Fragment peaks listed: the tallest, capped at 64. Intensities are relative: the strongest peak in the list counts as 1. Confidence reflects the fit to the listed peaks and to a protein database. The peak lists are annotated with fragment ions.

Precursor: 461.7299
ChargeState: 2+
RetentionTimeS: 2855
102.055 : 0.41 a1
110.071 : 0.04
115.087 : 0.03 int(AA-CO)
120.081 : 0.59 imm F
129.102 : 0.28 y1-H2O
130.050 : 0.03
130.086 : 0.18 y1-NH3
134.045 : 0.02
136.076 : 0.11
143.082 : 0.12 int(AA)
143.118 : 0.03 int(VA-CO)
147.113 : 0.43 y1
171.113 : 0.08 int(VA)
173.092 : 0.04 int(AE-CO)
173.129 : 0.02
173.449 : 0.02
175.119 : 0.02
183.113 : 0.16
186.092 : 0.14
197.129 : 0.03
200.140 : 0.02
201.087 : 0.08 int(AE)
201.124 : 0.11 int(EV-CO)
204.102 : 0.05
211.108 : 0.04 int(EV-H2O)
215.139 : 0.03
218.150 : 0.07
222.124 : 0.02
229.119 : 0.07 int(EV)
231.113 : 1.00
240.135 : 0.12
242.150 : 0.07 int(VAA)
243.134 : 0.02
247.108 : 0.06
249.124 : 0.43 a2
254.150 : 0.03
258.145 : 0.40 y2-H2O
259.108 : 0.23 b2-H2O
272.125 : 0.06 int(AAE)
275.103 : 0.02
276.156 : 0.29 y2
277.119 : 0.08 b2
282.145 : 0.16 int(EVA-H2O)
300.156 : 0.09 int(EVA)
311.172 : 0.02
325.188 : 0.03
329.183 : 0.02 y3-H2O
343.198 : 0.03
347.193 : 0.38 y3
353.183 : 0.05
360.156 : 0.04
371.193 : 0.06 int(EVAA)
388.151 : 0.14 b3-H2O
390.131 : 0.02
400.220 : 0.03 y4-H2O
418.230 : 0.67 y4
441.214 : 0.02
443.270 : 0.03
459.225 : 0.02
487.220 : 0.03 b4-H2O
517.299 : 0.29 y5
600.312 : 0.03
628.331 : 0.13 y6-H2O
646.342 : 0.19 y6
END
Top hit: EFEVAAEK
Certainty: firm, 99%
Modified residues: none
Theoretical neutral mass: 921.4444 Da
Precursor error: +1.0 ppm
Bond coverage: 6 of 7
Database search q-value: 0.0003
Protein match: Lipoprotein (HMPREF0397_0988, D5RCQ3)
Taxon: Fusobacterium nucleatum
Residues whose order the peaks leave open: E1-F2

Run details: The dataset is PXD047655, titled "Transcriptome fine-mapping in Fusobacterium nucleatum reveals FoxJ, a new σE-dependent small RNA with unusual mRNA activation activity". Species of origin: Fusobacterium nucleatum subsp. nucleatum ATCC 23726. Conditions of this sample: strain: ATCC 23726; material: cells; genome: NZ_CP028109.1. Digestion: trypsin. Note that the data were acquired on Orbitrap Fusion with HCD fragmentation.